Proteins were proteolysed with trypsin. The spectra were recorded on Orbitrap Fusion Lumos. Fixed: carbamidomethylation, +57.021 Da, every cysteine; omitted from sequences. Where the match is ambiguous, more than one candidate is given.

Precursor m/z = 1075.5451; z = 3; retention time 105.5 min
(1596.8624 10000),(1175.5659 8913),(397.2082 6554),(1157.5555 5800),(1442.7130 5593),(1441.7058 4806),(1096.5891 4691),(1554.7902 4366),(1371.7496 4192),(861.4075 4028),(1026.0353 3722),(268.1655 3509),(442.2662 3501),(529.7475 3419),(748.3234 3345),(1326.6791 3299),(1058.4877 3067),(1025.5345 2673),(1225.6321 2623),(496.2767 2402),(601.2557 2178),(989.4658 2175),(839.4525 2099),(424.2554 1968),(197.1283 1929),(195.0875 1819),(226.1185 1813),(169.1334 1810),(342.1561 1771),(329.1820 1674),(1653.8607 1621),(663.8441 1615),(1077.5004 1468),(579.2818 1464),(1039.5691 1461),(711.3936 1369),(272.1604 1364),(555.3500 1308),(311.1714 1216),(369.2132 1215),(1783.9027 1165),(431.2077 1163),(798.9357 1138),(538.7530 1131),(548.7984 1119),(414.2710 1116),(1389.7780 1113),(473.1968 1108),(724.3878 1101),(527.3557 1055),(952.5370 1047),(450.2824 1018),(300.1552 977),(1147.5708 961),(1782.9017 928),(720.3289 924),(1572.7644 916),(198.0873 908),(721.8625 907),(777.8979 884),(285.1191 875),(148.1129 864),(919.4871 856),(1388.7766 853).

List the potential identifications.
HGFMQFIQSVPVAEVLDTEGSIQNFFRK [99%]

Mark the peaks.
{"169.1334": "int(VP-CO)", "195.0875": "b2", "197.1283": "int(VP)", "268.1655": "int(PVA)", "300.1552": "int(VAE)", "311.1714": "int(IQS-H2O)", "329.1820": "int(IQS)", "342.1561": "b3", "397.2082": "int(PVAE)", "431.2077": "b7++", "450.2824": "y3", "473.1968": "b4", "496.2767": "int(PVAEV)", "529.7475": "b9-H2O++", "538.7530": "b9++", "548.7984": "y9++", "579.2818": "b10-H2O++", "601.2557": "b5", "663.8441": "y11++", "711.3936": "y5", "720.3289": "a6", "721.8625": "b13++", "748.3234": "b6", "777.8979": "y13++", "839.4525": "y6", "861.4075": "b7", "952.5370": "y7", "989.4658": "b8", "1025.5345": "y18++", "1026.0353": "y18++ iso1", "1039.5691": "y8", "1058.4877": "b9-H2O", "1096.5891": "y9", "1147.5708": "a10", "1157.5555": "b10-H2O", "1175.5659": "b10", "1225.6321": "y10", "1326.6791": "y11", "1441.7058": "y12", "1442.7130": "b13", "1554.7902": "y13", "1653.8607": "y14", "1782.9017": "y15", "1783.9027": "y15 iso1"}

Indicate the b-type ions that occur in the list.
b2, b3, b4, b5, b6, b7, b8, b9, b10 and b13.

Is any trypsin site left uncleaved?
1, C-terminal to R27.

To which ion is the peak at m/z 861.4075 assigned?
Identity of m/z 861.4075: b7 - the first 7 residues (HGFMQFI), charge 1+.

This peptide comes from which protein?
Phosphatidylinositol 3-kinase catalytic subunit type 3 (PIK3C3, Q8NEB9), residues 679 to 706.